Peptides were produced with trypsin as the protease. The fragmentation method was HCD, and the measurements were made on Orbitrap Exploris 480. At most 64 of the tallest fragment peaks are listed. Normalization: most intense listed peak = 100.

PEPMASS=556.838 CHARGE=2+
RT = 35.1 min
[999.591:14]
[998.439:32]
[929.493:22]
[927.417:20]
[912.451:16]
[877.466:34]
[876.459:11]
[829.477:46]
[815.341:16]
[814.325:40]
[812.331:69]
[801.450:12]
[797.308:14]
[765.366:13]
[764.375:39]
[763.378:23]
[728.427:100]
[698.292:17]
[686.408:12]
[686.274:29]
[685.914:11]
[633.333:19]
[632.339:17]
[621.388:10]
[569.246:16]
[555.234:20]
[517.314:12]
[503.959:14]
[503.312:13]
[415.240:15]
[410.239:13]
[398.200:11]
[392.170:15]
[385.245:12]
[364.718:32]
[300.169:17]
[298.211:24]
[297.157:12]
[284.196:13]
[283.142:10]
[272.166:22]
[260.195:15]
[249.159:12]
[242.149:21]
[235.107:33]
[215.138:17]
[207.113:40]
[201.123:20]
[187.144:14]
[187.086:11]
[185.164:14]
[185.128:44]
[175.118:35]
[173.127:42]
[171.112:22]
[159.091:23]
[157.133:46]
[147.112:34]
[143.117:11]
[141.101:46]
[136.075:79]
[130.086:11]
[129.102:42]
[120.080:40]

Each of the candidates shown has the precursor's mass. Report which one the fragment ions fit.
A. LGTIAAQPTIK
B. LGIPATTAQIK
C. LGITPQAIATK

Answer: C, LGITPQAIATK. Match counts for b and y ions: 8 for A, 7 for B and 10 for C.

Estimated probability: 0.99
Fragment matches: 129.102 -> y(1)-H2O, 130.086 -> y(1)-NH3, 143.117 -> a(2), 147.112 -> y(1), 171.112 -> b(2), 284.196 -> b(3), 297.157 -> int. PQA, 364.718 -> y(7)²⁺, 385.245 -> b(4), 398.200 -> int. TPQA, 410.239 -> int. PQAI, 415.240 -> y(8)²⁺, 503.312 -> y(5), 728.427 -> y(7), 829.477 -> y(8), 999.591 -> y(10)